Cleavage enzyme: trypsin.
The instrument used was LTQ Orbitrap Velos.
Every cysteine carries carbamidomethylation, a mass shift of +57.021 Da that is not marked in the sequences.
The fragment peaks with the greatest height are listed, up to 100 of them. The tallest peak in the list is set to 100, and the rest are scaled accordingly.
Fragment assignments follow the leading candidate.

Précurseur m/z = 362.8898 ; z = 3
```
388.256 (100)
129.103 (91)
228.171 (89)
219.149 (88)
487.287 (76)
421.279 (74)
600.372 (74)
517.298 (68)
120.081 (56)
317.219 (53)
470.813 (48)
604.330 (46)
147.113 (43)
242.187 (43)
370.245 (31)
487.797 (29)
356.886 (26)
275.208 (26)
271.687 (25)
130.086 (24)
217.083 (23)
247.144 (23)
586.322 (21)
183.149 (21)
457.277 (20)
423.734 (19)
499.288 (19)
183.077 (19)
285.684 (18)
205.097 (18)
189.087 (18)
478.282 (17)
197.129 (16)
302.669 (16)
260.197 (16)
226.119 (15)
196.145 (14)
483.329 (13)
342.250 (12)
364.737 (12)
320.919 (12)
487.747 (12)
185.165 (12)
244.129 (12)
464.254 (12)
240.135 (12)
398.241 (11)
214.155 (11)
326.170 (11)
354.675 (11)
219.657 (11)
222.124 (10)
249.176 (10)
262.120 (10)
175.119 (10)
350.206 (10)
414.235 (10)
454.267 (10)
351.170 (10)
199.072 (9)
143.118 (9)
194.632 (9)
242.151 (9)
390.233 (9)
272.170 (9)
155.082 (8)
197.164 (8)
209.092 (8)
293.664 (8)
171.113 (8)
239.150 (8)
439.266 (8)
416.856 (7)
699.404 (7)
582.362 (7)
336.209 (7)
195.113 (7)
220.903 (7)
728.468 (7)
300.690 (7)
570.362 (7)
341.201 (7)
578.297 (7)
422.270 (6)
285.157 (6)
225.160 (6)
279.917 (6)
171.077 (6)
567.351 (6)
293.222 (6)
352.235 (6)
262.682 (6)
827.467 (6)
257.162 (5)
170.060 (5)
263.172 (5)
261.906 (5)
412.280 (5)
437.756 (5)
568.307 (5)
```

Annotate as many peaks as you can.
147.113 y(1), 260.197 y(2), 317.219 y(3), 388.256 y(4), 194.632 y(4)²⁺, 517.298 y(5), 604.330 y(6), 302.669 y(6)²⁺, 487.287 y(9)²⁺, 242.187 b(2), 370.245 b(3), 483.329 b(4), 570.362 b(5), 285.684 b(5)²⁺, 699.404 b(6), 350.206 b(6)²⁺, 827.467 b(8), 414.235 b(8)²⁺, 129.103 y(1)-H2O, 130.086 y(1)-NH3, 499.288 y(5)-H2O, 586.322 y(6)-H2O, 293.664 y(6)-H2O²⁺, 478.282 y(9)-H2O²⁺, 225.160 b(2)-NH3, 352.235 b(3)-H2O, 341.201 b(6)-H2O²⁺, 342.250 a(3), 356.886 p-H2O³⁺, 242.151 int(AGL), 457.277 int(KQIS)

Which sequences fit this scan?
1. LKQISEAGLK (confidence 0.99)

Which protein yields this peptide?
Heat shock 70kDa protein 4 (MGAL_10B001456, A0A8B6HQH7), residues 126 to 135 (not unique: other genes encoding it, 1).

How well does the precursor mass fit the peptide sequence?
Against the calculated m/z of 362.8888, the error is +2.9 ppm.